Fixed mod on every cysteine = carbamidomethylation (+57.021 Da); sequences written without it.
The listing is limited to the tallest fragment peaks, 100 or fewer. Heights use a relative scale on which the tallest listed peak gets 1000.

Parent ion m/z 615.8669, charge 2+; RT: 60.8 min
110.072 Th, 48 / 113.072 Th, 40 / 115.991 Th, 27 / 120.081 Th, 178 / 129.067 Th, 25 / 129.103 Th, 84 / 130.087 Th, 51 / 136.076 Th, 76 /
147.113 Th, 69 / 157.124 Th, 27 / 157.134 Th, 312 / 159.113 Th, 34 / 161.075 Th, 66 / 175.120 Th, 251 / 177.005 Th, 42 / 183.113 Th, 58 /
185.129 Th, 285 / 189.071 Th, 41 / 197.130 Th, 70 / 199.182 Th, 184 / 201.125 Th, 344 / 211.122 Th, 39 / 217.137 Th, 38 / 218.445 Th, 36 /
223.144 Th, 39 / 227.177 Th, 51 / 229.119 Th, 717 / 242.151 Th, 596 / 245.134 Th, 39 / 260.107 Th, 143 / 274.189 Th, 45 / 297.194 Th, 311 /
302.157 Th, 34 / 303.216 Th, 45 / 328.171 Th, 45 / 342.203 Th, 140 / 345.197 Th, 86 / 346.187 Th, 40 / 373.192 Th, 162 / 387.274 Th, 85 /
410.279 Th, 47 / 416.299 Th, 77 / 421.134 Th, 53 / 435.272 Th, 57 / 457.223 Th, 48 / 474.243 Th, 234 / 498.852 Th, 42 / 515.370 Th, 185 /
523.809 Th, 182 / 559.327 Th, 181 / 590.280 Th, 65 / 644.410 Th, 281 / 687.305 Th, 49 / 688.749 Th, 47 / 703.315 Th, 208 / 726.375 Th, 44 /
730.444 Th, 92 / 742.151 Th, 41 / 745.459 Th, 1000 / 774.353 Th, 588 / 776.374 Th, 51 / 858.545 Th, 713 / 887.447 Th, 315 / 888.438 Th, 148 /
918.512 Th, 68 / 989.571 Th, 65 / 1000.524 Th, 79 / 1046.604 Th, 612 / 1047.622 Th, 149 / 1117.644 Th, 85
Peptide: LAGMLTEVLRK
Confidence in the match: 0.99
Calculated monoisotopic mass: 1229.7166 Da; Measured neutral mass: 1229.719 Da
What each peak is:
y6: 745.459
internal EV: 229.119
y7: 858.545
y9: 1046.604
b3: 242.151
internal EV-CO: 201.125
a2: 157.134
b2: 185.129
y5: 644.410
y4: 515.370
y9++: 523.809
y10++: 559.327
b4: 373.192
internal AGM: 260.107
internal EVL: 342.203
a4: 345.197
y10: 1117.644
y1-H2O: 129.103
y3: 416.299
y1: 147.113
internal GM-CO: 161.075
y8: 989.571
y1-NH3: 130.087
y2: 303.216
internal GM: 189.071
internal ML: 245.134
internal ML-CO: 217.137
internal GML: 302.157
internal AG: 129.067

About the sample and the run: Species sampled: Homo sapiens. The data were collected using HCD fragmentation.